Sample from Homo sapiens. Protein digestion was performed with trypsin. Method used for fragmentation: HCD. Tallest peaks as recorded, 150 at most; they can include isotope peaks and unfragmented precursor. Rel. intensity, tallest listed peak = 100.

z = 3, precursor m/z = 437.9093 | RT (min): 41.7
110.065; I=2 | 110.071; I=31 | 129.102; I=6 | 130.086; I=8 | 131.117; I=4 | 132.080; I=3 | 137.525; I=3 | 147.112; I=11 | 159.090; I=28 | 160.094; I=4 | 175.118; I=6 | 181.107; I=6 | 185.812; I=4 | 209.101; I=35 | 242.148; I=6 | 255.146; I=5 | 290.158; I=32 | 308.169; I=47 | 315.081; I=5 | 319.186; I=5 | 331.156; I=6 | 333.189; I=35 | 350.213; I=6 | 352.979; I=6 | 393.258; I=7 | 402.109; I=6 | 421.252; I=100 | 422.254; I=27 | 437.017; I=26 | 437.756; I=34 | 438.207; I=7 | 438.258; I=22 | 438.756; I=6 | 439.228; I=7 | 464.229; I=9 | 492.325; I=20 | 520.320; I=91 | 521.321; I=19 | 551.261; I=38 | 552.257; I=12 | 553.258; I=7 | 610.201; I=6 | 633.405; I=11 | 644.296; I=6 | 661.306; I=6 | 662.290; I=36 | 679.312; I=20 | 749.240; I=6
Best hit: HAVLVLQSMWK, 0.99
Molecular formula: C61H98N16O14S | Calculated mass: 1310.7169 Da | Error: -8.3 ppm | Intensity explained: 77% | Cleavages seen: 9 of 10 | Measured neutral mass: 1310.706 Da
Labelled peaks: y1+ 147.112; y2+ 333.189; y3+ 464.229; y4+ 551.261; y5+ 679.312; b2+ 209.101; b3+ 308.169; b4+ 421.252; b5+ 520.320; b6+ 633.405; y1-H2O+ 129.102; y1-NH3+ 130.086; y5-H2O+ 661.306; y5-NH3+ 662.290; y5-H2O++ 331.156; b3-H2O+ 290.158; a2+ 181.107; a4+ 393.258; a5+ 492.325; internal LQ 242.148; imm H 110.071; imm W 159.090; imm W isotope 160.094; b4+ isotope 422.254; b5+ isotope 521.321